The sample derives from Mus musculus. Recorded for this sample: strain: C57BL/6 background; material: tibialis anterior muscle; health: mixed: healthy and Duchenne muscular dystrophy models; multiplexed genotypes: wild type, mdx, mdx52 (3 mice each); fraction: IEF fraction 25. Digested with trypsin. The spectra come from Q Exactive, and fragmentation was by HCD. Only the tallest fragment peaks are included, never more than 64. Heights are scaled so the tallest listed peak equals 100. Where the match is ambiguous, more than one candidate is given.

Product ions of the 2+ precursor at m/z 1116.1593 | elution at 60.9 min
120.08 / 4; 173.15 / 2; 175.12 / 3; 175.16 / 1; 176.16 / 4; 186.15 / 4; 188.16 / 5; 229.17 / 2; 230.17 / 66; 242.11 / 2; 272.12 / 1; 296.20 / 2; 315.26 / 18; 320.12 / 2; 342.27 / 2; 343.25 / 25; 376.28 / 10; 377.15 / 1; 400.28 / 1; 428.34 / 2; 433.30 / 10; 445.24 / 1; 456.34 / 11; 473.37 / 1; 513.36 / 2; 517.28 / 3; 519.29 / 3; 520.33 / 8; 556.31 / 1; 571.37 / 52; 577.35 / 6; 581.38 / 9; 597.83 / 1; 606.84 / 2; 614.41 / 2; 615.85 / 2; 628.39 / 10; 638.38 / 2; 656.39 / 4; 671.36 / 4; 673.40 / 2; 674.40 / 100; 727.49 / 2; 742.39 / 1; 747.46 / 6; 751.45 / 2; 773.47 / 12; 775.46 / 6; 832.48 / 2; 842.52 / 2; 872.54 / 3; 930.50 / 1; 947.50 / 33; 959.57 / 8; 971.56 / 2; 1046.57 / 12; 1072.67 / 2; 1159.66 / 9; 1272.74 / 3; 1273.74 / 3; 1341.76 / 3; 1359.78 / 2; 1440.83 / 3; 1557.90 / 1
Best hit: (tmt)-ILDGFGDVLISVVPGSGK(tmt)
ID confidence: 99%
PTMs: a TMT 6/10/11-plex tag on the N-terminus and a TMT 6/10/11-plex tag on K18
Molecular formula: C97[13C]8H173N21[15N]2O29
Mass error: +2.8 ppm
Share of listed intensity explained: 86%
Bond coverage: 17 of 17
Protein: Guanylate-binding protein 7 (Gbp7, Q91Z40)
Protein positions: 596-613
Species: Mus musculus
Measured neutral mass: 2230.304 Da
Ions assigned: 376.28 is y1, 433.30 is y2, 520.33 is y3, 577.35 is y4, 674.40 is y5, 773.47 is y6, 872.54 is y7, 959.57 is y8, 343.25 is b1, 456.34 is b2, 571.37 is b3, 628.39 is b4, 775.46 is b5, 832.48 is b6, 947.50 is b7, 1046.57 is b8, 1159.66 is b9, 1272.74 is b10, 1359.78 is b11, 1557.90 is b13, 656.39 is y5-H2O, 1341.76 is b11-H2O, 1440.83 is b12-H2O, 315.26 is a1, 428.34 is a2, 747.46 is a5, 242.11 is internal PGS, 272.12 is internal GDV, 296.20 is internal VVP, 320.12 is internal DGF, 377.15 is internal DGFG, 120.08 is Imm-F, 230.17 is intact tag, 1273.74 is b10 M+1